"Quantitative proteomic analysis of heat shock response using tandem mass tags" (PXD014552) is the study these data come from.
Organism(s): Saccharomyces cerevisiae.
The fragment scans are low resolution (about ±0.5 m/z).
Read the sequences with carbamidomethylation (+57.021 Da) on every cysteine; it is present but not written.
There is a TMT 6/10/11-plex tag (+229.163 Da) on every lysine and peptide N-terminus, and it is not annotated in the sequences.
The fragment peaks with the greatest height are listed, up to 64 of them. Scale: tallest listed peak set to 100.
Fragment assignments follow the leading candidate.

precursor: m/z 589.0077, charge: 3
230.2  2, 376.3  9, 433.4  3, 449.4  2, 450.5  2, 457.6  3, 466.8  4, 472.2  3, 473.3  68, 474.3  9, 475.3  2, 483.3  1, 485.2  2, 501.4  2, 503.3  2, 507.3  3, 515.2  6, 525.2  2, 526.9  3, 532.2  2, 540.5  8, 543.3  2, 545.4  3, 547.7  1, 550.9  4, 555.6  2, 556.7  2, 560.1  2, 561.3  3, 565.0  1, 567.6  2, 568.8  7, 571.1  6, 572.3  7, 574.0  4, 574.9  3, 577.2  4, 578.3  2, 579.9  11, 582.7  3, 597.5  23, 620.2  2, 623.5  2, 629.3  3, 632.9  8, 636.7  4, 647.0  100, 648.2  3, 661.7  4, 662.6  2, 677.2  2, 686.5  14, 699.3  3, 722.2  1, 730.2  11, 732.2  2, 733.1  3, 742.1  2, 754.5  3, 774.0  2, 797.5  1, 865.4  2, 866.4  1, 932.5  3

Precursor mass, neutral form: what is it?
Using (m/z − 1.00728) × 3, the mass is 1764.001 Da.

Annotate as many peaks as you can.
376.3 is y1+; 473.3 is y2+; 629.3 is y4+; 686.5 is y5+; 632.9 is y10++; 932.5 is b7+; 466.8 is b7++; 540.5 is b8++; 568.8 is b9++; 647.0 is b11++; 597.5 is y9++ or b10++; 474.3 is y2+ iso1

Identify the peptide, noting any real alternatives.
TAVACSLFGGVPK
Certainty: secure, 99%
Alternatives: none in contention

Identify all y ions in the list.
y1, y2, y4, y5 and y10.

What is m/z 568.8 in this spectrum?
m/z 568.8 is b9++: the first 9 residues (TAVACSLFG), charge 2+.

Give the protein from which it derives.
DNA replication licensing factor MCM2 (MCM2, P29469), residues 513 to 525.